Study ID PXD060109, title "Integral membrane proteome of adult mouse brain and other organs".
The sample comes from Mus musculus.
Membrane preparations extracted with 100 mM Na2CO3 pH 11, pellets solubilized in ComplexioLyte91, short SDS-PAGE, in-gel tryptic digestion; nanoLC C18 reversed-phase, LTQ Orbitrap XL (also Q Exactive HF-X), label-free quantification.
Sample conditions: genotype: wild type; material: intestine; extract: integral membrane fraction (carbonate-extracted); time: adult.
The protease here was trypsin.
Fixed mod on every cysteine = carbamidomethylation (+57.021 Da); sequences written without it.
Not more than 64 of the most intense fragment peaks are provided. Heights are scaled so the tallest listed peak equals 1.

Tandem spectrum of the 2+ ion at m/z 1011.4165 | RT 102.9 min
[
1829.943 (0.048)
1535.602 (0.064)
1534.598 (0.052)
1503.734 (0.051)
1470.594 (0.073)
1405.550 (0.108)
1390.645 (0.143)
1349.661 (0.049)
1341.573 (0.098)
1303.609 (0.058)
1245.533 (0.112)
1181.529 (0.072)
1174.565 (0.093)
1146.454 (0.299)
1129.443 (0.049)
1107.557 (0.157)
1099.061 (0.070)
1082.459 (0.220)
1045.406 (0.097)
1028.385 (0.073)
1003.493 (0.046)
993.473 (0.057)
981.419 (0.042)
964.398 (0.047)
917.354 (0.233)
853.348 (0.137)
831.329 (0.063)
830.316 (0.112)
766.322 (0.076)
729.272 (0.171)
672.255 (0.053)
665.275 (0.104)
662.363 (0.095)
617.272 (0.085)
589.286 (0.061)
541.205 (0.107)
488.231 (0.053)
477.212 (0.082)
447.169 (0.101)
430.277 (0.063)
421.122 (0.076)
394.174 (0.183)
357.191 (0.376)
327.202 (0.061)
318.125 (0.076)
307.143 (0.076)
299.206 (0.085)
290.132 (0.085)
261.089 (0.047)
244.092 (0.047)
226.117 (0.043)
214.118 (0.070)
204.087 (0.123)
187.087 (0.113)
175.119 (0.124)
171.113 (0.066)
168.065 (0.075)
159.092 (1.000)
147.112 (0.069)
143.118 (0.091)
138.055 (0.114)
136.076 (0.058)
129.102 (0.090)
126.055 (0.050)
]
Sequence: GLWMECVTQSTGMM[Oxidation]SCK
Match confidence: fairly high
Other possibilities: GLWMECVTQSTGM[Oxidation]MSCK, very low
The site of the modification is ambiguous.
Mods: oxidation on M14
Chemical formula: C81H132N22O28S5
Calculated monoisotopic mass: 2020.8185 Da
Backbone bonds with an ion: 15 of 16
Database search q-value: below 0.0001
Protein: Claudin-7 (Cldn7, Q9Z261)
Protein positions: 49-65
Taxon: Mus musculus
Observed mass: 2020.818 Da
Order taken from the database: G1-L2
Annotation, taking the likeliest candidate: imm(W) 159.092, b(3)+ 357.191, y(10)+ 1146.454, y(8)+ 917.354, y(10)-CH4SO+ 1082.459, y(3)+ 394.174, y(6)+ 729.272, y(8)-CH4SO+ 853.348, y(11)+ 1245.533, y(7)+ 830.316, y(12)+ 1405.550, y(4)+ 541.205, y(6)-CH4SO+ 665.275, WME internal 447.169, y(9)+ 1045.406, a(2)+ 143.118, y(1)-H2O+ 129.102, WM-CO internal 290.132, b(5)+ 617.272, y(4)-CH4SO+ 477.212, WM internal 318.125, y(2)+ 307.143, y(7)-CH4SO+ 766.322, MEC internal 421.122, y(9)-NH3+ 1028.385, y(13)-CH4SO+ 1470.594, y(11)-CH4SO+ 1181.529, y(1)+ 147.112, b(2)+ 171.113, y(13)+ M+1 1535.602, y(5)+ 672.255, b(4)+ 488.231, y(13)+ 1534.598, y(10)-NH3+ 1129.443, ME internal 261.089